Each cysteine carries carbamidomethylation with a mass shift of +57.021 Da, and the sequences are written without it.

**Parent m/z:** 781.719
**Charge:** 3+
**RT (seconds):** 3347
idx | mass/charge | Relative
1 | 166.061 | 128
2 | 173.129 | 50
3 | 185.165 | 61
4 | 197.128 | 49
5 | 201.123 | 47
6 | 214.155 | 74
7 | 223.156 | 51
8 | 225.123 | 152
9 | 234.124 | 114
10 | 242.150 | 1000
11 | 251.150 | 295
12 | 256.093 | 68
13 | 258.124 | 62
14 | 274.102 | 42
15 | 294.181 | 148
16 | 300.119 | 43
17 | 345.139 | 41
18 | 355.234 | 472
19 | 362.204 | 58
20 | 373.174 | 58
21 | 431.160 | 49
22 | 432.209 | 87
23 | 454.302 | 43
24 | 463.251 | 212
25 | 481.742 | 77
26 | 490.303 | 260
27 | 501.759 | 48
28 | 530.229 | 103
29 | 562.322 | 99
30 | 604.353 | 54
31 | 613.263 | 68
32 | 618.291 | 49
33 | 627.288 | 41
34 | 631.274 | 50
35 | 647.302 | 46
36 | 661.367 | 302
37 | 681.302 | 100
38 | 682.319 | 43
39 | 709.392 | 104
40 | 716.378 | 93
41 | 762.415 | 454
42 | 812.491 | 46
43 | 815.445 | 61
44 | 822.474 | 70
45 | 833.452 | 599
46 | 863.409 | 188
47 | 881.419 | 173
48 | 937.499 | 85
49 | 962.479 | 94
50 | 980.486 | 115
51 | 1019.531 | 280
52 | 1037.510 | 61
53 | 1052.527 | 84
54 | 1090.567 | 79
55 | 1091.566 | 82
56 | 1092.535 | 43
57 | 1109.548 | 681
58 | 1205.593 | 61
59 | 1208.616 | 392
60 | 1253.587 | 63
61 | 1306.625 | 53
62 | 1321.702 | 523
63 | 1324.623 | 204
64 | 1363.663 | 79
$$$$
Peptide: IHPSDMVTVGTDAWATGNPVFK (almost certain, 99%)
Molecular formula: C105H159N27O32S
Calculated monoisotopic mass: 2342.1365 Da
Source protein: serine-type D-Ala-D-Ala carboxypeptidase (dacA, A0A6L9JNS6)
Protein positions: 92-113
Neutral mass: 2342.135 Da
Peak assignments: 294.181 [y2 +FK], 197.128 [y3^2 +V], 490.303 [y4 +P], 661.367 [y6 +GN], 762.415 [y7 +T], 833.452 [y8 +A], 1019.531 [y9 +W], 1090.567 [y10 +A], 1205.593 [y11 +D], 1363.663 [y13 +GT], 251.150 [b2 +IH], 681.302 [b6], 881.419 [b8 +VT], 980.486 [b9 +V], 1037.510 [b10 +G], 1253.587 [b12 +TD], 1324.623 [b13 +A], 815.445 [y8-18], 501.759 [y9-17^2], 863.409 [b8-18], 432.209 [b8-18^2], 962.479 [b9-18], 481.742 [b9-18^2], 618.291 [b12-18^2], 223.156 [a2], 173.129 [int. VT-28], 201.123 [int. VT], 256.093 [int. GTD-18], 258.124 [int. AW], 274.102 [int. GTD], 300.119 [int. PSD], 345.139 [int. GTDA], 373.174 [int. VGTD], 431.160 [int. PSDM], 530.229 [int. PSDMV], 631.274 [int. PSDMVT], 1091.566 [y10 13C]
Probably co-isolated: IQLVGDDLFVTNTK, charge 2, m/z 781.93; its peaks: 242.150 [b2], 355.234 [b3], 362.204 [y3], 454.302 [b4], 463.251 [y4], 562.322 [y5], 709.392 [y6], 822.474 [y7], 937.499 [y8], 1052.527 [y9], 1109.548 [y10], 1208.616 [y11], 1321.702 [y12]

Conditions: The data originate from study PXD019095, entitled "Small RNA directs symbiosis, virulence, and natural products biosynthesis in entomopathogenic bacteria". The sample was taken from Photorhabdus laumondii. Cell pellets lysed in deoxycholate buffer, reduced with TCEP, alkylated with chloroacetamide, trypsin digested, desalted on C18 spin columns; nanoLC C18 30 min gradient on Q Exactive Plus, label-free quantification. Protease: trypsin.